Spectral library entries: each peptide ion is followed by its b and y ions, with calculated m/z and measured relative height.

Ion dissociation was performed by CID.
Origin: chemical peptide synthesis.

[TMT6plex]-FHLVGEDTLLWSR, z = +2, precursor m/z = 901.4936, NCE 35
377.239	264	b1
448.230	83	y3
456.761	28	b6²⁺
514.298	597	b2
561.314	55	y4
564.798	111	b8²⁺
621.340	69	b9²⁺
627.382	638	b3
644.848	28	y11²⁺
674.398	55	y5
677.882	69	b10²⁺
713.378	125	y12²⁺
726.450	500	b4
770.922	97	b11²⁺
775.446	999	y6
783.471	83	b5
814.438	83	b12²⁺
890.473	153	y7
912.514	83	b6
1019.516	83	y8
1027.541	694	b7
1076.537	819	y9
1128.589	42	b8
1175.605	666	y10
1241.673	83	b9
1288.690	375	y11
1354.757	139	b10
1425.749	375	y12
1540.836	28	b11
1627.868	55	b12

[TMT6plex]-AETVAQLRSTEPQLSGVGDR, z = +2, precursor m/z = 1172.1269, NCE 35
430.250	40	b2
503.257	40	y5
531.298	40	b3
590.289	20	y6
630.366	60	b4
701.403	90	b5
703.373	40	y7
708.388	40	b11²⁺
757.900	20	y14²⁺
820.944	40	b13²⁺
821.929	20	y15²⁺
829.462	110	b6
831.432	10	y8
857.448	20	y16²⁺
877.486	50	b14²⁺
906.982	20	y17²⁺
921.002	70	b15²⁺
928.485	959	y9
942.546	100	b7
949.513	100	b16²⁺
957.506	470	y18²⁺
999.047	70	b17²⁺
1022.027	60	y19²⁺
1027.558	60	b18²⁺
1057.527	100	y10
1085.071	779	b19²⁺
1098.647	150	b8
1158.575	40	y11
1185.679	30	b9
1245.607	200	y12
1286.727	70	b10
1401.708	10	y13
1415.769	999	b11
1514.792	20	y14
1640.880	70	b13
1642.851	10	y15
1753.965	60	b14
1840.997	40	b15
1898.018	40	b16
1914.004	10	y18
1997.086	20	b17

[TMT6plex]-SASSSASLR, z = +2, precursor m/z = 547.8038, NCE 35
175.119	380	y1
267.156	20	y5²⁺
288.203	90	y2
310.672	10	y6²⁺
317.202	220	b1
354.188	20	y7²⁺
375.235	150	y3
388.239	190	b2
446.272	110	y4
475.271	190	b3
533.304	999	y5
562.303	160	b4
620.336	150	y6
649.335	330	b5
707.368	320	y7
720.373	559	b6
778.405	460	y8
807.405	959	b7
920.489	460	b8

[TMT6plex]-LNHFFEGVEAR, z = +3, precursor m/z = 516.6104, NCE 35
175.119	20	y1
246.156	380	y2
297.682	649	b3²⁺
343.254	10	b1
371.216	899	b4²⁺
375.199	100	y3
404.203	40	y7²⁺
444.750	589	b5²⁺
457.297	250	b2
474.267	70	y4
477.738	110	y8²⁺
509.271	480	b6²⁺
531.289	559	y5
537.782	270	b7²⁺
546.267	30	y9²⁺
587.316	110	b8²⁺
594.356	969	b3
651.838	420	b9²⁺
660.331	789	y6
687.356	40	b10²⁺
741.424	90	b4
807.400	999	y7
888.493	10	b5
954.468	100	y8

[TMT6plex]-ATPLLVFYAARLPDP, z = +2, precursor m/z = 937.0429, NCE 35
402.255	20	b2
716.929	50	b11²⁺
725.476	20	b5
773.471	40	b12²⁺
824.544	30	b6
879.511	999	b14²⁺
902.473	10	y8
1049.542	20	y9
1134.676	10	b8
1148.610	10	y10
1471.831	30	y13

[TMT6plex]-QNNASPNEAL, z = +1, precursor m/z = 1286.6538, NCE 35
472.272	80	b2
543.277	40	y5
586.315	270	b3
630.309	20	y6
657.352	420	b4
744.384	999	b5
841.437	20	b6
929.432	30	y9
955.479	190	b7
1084.522	719	b8
1155.559	779	b9

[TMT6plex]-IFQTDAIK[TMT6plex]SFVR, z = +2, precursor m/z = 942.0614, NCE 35
343.254	150	b1
421.256	20	y3
489.819	20	y6²⁺
490.323	150	b2
508.288	70	y4
525.337	130	y7²⁺
582.851	20	y8²⁺
618.381	150	b3
633.374	10	y9²⁺
688.421	60	b8²⁺
697.404	30	y10²⁺
719.429	70	b4
731.937	30	b9²⁺
770.938	130	y11²⁺
805.471	130	b10²⁺
834.456	999	b5
855.006	170	b11²⁺
865.546	240	y5
905.493	130	b6
978.630	70	y6
1018.577	90	b7
1049.667	979	y7
1164.694	150	y8
1265.741	210	y9
1375.835	120	b8
1393.800	170	y10
1462.867	30	b9
1540.869	490	y11
1609.935	30	b10
1709.004	210	b11

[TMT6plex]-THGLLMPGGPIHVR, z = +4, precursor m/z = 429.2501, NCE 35
175.119	20	y1
206.127	30	y3²⁺
234.642	60	b2²⁺
263.153	110	b3²⁺
274.187	40	y2
278.164	100	y8³⁺
311.195	80	y5²⁺
319.695	320	b4²⁺
321.845	20	y9³⁺
339.706	80	y6²⁺
368.217	40	y7²⁺
376.237	639	b5²⁺
411.246	160	y3
416.743	999	y8²⁺
441.757	180	b6²⁺
468.277	50	b2
480.938	30	b12³⁺
482.263	180	y9²⁺
518.794	40	b8²⁺
524.330	40	y4
525.298	90	b3
538.805	80	y10²⁺
547.305	170	b9²⁺
595.347	10	y11²⁺
621.383	40	y5
623.858	30	y12²⁺
638.382	70	b4
652.373	10	b11²⁺
678.405	20	y6
735.426	40	y7
751.466	40	b5
832.479	50	y8
882.507	50	b6

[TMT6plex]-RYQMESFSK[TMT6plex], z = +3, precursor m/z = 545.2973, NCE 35
275.171	29	b2²⁺
305.692	29	y3²⁺
339.200	118	b3²⁺
376.276	382	y1
386.271	29	b1
404.720	118	b4²⁺
413.729	59	y5²⁺
463.308	999	y2
469.242	705	b5²⁺
512.758	382	b6²⁺
549.335	29	b2
586.292	235	b7²⁺
610.376	411	y3
629.808	176	b8²⁺
677.393	59	b3
697.408	764	y4
808.434	88	b4
826.451	118	y5
937.476	88	b5
957.491	59	y6
1024.508	29	b6

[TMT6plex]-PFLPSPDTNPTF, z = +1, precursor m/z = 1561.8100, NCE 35
474.291	130	b2
587.375	480	b3
684.428	30	b4
771.460	310	b5
791.357	120	y7
878.389	20	y8
975.442	350	y9
983.540	649	b7
1084.588	140	b8
1088.526	150	y10
1198.631	999	b9
1295.683	60	b10
1396.731	230	b11

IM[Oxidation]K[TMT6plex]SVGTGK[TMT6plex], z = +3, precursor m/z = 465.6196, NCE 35
261.127	20	b2
296.187	10	y4²⁺
309.696	190	b3²⁺
345.721	30	y5²⁺
353.212	130	b4²⁺
376.276	80	y1
389.237	350	y6²⁺
402.746	939	b5²⁺
431.257	70	b6²⁺
433.297	240	y2
481.781	50	b7²⁺
510.291	30	b8²⁺
534.345	100	y3
567.866	160	y7²⁺
591.366	999	y4
618.385	40	b3
641.384	20	y8²⁺
690.435	50	y5
777.467	20	y6
804.485	10	b5

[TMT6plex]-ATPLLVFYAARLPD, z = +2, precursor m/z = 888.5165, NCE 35
301.207	150	b1
344.182	10	y3
402.255	270	b2
403.214	40	y7²⁺
500.283	30	y4
571.320	50	y5
612.392	200	b4
642.357	90	y6
716.929	999	b11²⁺
725.476	370	b5
773.471	440	b12²⁺
805.420	150	y7
821.998	150	b13²⁺
824.544	370	b6
952.489	350	y8
971.613	190	b7
1051.557	290	y9
1134.676	90	b8
1164.641	160	y10
1205.713	80	b9
1276.750	60	b10
1277.725	80	y11
1374.778	799	y12
1432.851	40	b11
1475.826	200	y13
1545.935	20	b12

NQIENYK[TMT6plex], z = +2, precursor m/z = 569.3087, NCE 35
243.109	460	b2
356.193	440	b3
376.276	999	y1
391.716	20	y4²⁺
448.258	50	y5²⁺
485.235	230	b4
539.339	659	y2
599.278	70	b5
653.382	360	y3
762.342	140	b6
782.425	519	y4
895.509	240	y5

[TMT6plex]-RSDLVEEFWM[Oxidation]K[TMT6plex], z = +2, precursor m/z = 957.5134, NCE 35
588.330	999	b3
929.525	999	b6
1058.568	500	b7
1326.697	500	y8